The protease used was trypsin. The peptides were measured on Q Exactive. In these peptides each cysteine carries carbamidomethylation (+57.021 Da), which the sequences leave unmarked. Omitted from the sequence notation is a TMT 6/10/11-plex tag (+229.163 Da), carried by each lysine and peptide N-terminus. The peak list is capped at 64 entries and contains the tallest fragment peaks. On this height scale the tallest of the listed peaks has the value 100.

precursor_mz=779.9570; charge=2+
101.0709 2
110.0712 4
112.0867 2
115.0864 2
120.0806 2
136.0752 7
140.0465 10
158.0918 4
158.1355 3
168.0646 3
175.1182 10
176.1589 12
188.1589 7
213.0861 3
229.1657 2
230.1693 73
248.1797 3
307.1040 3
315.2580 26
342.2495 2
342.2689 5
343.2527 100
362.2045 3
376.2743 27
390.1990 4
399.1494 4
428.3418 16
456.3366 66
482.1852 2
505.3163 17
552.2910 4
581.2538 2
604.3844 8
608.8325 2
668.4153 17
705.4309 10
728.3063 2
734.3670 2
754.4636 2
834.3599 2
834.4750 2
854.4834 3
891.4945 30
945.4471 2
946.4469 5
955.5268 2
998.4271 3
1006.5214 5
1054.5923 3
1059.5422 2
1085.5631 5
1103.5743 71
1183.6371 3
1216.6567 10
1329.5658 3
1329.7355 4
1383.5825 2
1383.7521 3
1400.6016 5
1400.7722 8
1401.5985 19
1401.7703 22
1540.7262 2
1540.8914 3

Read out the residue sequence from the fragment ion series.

The 2+ precursor at m/z 779.9570 corresponds to a neutral mass of 1557.899 Da.

The y ladder begins at 19.018 (water plus a proton) and is read from the C-terminus:
y1 376.2743: +357.2565 = K(+229.16)
y2 505.3163: +129.0420 = E
y3 604.3844: +99.0681 = V
y4 705.4309: +101.0465 = T
y5 834.4750: +129.0441 = E
y6 891.4945: +57.0195 = G
y7 1006.5214: +115.0269 = D
y8 1103.5743: +97.0529 = P
y9 1216.6567: +113.0824 = L/I
Step from the last y ion to MH+: 342.25 = L/I with the terminal +229.16

b ions in order from the N-terminus, measured from a proton (1.007):
b1 343.2527: +342.2454 = L/I with the terminal +229.16
b2 456.3366: +113.0839 = L/I
b4 668.4153: +212.0787 = possibly D + P (order not shown)
b ion 854.4834: +186.0681 = possibly W, or A + D, or E + G (order not shown)
b ion 955.5268: +101.0434 = T
b ion 1054.5923: +99.0655 = V
b ion 1183.6371: +129.0448 = E
Step from the last b ion to MH+ less water: 357.26 = K(+229.16)

The match is the peptide LIPDGETVEK. Its calculated mass is 1557.902 Da. Note that the steps do not separate L from I.

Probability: 99%
Interpreted peaks:
376.2743	y1
505.3163	y2
604.3844	y3
705.4309	y4
834.4750	y5
891.4945	y6
1006.5214	y7
1103.5743	y8
552.2910	y8++
1216.6567	y9
608.8325	y9++
343.2527	b1
456.3366	b2
668.4153	b4
854.4834	b6
955.5268	b7
1054.5923	b8
1183.6371	b9
1085.5631	y8-H2O
315.2580	a1
428.3418	a2
213.0861	int PD
399.1494	int PDGE
230.1693	whole tag